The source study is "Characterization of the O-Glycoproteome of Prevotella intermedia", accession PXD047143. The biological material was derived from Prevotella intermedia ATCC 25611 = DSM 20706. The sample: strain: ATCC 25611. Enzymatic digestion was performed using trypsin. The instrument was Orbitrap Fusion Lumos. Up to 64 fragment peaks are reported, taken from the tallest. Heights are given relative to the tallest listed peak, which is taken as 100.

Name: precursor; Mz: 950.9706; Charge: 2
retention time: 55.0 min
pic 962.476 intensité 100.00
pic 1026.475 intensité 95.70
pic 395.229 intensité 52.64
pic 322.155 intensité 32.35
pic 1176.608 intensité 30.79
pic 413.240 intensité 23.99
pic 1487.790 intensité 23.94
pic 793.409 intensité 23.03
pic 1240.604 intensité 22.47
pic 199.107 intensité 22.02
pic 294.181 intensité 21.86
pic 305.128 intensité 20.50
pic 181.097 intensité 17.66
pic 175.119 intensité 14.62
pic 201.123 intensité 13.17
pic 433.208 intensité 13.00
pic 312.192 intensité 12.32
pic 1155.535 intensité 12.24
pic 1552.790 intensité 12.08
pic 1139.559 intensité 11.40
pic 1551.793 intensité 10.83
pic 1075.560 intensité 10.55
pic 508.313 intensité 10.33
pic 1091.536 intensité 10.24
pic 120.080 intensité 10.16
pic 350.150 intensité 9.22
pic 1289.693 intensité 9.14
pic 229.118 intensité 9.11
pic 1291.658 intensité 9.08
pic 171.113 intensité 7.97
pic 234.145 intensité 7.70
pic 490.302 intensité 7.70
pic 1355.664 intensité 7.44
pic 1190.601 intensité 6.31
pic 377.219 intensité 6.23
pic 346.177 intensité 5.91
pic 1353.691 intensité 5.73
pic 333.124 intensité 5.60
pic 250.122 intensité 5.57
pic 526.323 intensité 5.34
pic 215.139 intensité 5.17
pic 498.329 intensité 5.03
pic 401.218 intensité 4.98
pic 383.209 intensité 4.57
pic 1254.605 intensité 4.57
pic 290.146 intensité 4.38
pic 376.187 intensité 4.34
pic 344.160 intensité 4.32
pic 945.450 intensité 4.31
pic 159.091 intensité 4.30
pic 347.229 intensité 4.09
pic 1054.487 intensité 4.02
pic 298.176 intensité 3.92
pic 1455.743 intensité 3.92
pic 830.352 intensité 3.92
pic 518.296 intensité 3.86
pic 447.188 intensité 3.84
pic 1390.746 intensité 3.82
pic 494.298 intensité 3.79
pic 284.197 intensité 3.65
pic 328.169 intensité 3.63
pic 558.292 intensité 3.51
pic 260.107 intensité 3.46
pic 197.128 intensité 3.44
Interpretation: WYPTITIPVM(+15.99)VYMDR
P(correct): 65%
Not ruled out: WYPTITIPVMVYM(+15.99)DR 35%
The doubt is over which residue is modified.
Precursor neutral mass: 1899.927 Da
Peak identities (top candidate):
pic 962.476 intensité 100.00 (y8-CH4SO)
pic 1026.475 intensité 95.70 (y8)
pic 395.229 intensité 52.64 (unknown)
pic 322.155 intensité 32.35 (a2)
pic 1176.608 intensité 30.79 (y10-CH4SO)
pic 413.240 intensité 23.99 (int. PTIT)
pic 1487.790 intensité 23.94 (y13-CH4SO)
pic 793.409 intensité 23.03 (unknown)
pic 1240.604 intensité 22.47 (y10)
pic 199.107 intensité 22.02 (unknown)
pic 294.181 intensité 21.86 (int. PTI-H2O)
pic 305.128 intensité 20.50 (unknown)
pic 181.097 intensité 17.66 (unknown)
pic 175.119 intensité 14.62 (y1)
pic 201.123 intensité 13.17 (unknown)
pic 433.208 intensité 13.00 (unknown)
pic 312.192 intensité 12.32 (int. PTI)
pic 1155.535 intensité 12.24 (unknown)
pic 1552.790 intensité 12.08 (y13 iso1)
pic 1139.559 intensité 11.40 (y9)
pic 1551.793 intensité 10.83 (y13)
pic 1075.560 intensité 10.55 (y9-CH4SO)
pic 508.313 intensité 10.33 (unknown)
pic 1091.536 intensité 10.24 (unknown)
pic 120.080 intensité 10.16 (unknown)
pic 350.150 intensité 9.22 (b2)
pic 1289.693 intensité 9.14 (y11-CH4SO)
pic 229.118 intensité 9.11 (unknown)
pic 1291.658 intensité 9.08 (unknown)
pic 171.113 intensité 7.97 (unknown)
pic 234.145 intensité 7.70 (unknown)
pic 490.302 intensité 7.70 (unknown)
pic 1355.664 intensité 7.44 (unknown)
pic 1190.601 intensité 6.31 (unknown)
pic 377.219 intensité 6.23 (unknown)
pic 346.177 intensité 5.91 (int. VM(+15.99)V)
pic 1353.691 intensité 5.73 (y11)
pic 333.124 intensité 5.60 (unknown)
pic 250.122 intensité 5.57 (unknown)
pic 526.323 intensité 5.34 (int. PTITI)
pic 215.139 intensité 5.17 (unknown)
pic 498.329 intensité 5.03 (unknown)
pic 401.218 intensité 4.98 (unknown)
pic 383.209 intensité 4.57 (unknown)
pic 1254.605 intensité 4.57 (unknown)
pic 290.146 intensité 4.38 (y2)
pic 376.187 intensité 4.34 (unknown)
pic 344.160 intensité 4.32 (unknown)
pic 945.450 intensité 4.31 (unknown)
pic 159.091 intensité 4.30 (immonium W)
pic 347.229 intensité 4.09 (unknown)
pic 1054.487 intensité 4.02 (unknown)
pic 298.176 intensité 3.92 (unknown)
pic 1455.743 intensité 3.92 (unknown)
pic 830.352 intensité 3.92 (y6)
pic 518.296 intensité 3.86 (unknown)
pic 447.188 intensité 3.84 (unknown)
pic 1390.746 intensité 3.82 (y12-CH4SO)
pic 494.298 intensité 3.79 (unknown)
pic 284.197 intensité 3.65 (unknown)
pic 328.169 intensité 3.63 (unknown)
pic 558.292 intensité 3.51 (unknown)
pic 260.107 intensité 3.46 (unknown)
pic 197.128 intensité 3.44 (unknown)
Probably mixed in: DLFGLTVTNM(+15.99)PSDFLSK/2 at m/z 950.97, with 229.118 -> b2 | 234.145 -> y2 | 347.229 -> y3 | 376.187 -> b3 | 433.208 -> b4 | 494.298 -> y4 | 793.409 -> y7 | 1054.487 -> y9 | 1155.535 -> y10 | 1254.605 -> y11